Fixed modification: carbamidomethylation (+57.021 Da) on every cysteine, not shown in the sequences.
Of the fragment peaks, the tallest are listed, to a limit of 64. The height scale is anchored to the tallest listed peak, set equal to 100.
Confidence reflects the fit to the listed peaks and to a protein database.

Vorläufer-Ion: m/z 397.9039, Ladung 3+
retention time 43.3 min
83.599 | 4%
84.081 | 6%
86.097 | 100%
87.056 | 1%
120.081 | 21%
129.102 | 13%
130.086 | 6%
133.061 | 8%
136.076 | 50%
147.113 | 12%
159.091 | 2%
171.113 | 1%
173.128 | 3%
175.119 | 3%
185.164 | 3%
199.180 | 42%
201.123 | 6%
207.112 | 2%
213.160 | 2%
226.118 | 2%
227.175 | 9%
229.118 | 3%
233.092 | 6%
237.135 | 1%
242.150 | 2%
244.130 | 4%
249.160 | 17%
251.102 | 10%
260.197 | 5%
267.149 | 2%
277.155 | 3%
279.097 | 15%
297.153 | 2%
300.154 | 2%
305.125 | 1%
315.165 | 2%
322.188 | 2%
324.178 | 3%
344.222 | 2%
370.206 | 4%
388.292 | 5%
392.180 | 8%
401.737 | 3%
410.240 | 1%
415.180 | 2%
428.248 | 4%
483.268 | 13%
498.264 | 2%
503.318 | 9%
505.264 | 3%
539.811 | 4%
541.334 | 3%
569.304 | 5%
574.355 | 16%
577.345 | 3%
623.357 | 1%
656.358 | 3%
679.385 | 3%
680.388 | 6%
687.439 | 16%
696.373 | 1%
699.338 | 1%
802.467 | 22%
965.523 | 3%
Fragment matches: 147.113 y1 +K, 260.197 y2 +L, 388.292 y3 +K, 503.318 y4 +D, 574.355 y5 +A, 687.439 y6 +L, 344.222 y6 2+, 802.467 y7 +D, 401.737 y7 2+, 965.523 y8 +Y, 483.268 y8 2+, 539.811 y9 2+ +L, 227.175 b2 +LL, 505.264 b4 +YD, 129.102 y1-H2O, 130.086 y1-NH3, 199.180 a2, 201.123 int DL-CO, 229.118 int DL, 244.130 int DK, 249.160 int LY-CO, 251.102 int YD-CO, 277.155 int LY, 279.097 int YD, 300.154 int DLA, 315.165 int ADK, 392.180 int LYD, 415.180 int DLAD, 428.248 int LADK, 84.081 Imm-K-NH3, 86.097 Imm-L/I, 136.076 Imm-Y
Proposed sequence: LLYDLADKLK
Estimated confidence: 99%
Close rivals: none in contention
Mods: none
Molecular formula: C56H94N12O16
Theoretical neutral mass: 1190.6911 Da
Error: -1.0 ppm
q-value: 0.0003
Source protein: Electron transfer flavoprotein subunit alpha (PSYICH_LOCUS4205, A0A9P0CMN7)
Location: 231-240
Protein's organism: Psylliodes chrysocephalus
Precursor neutral mass: 1190.690 Da
Order not fixed by the main ion series: none

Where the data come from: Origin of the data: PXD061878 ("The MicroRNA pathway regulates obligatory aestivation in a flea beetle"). Sampled organism(s): Psylliodes chrysocephalus. Sample details: material: whole body, adult females (pool of 4). The digest was prepared with trypsin. Instrument: Q Exactive, HCD.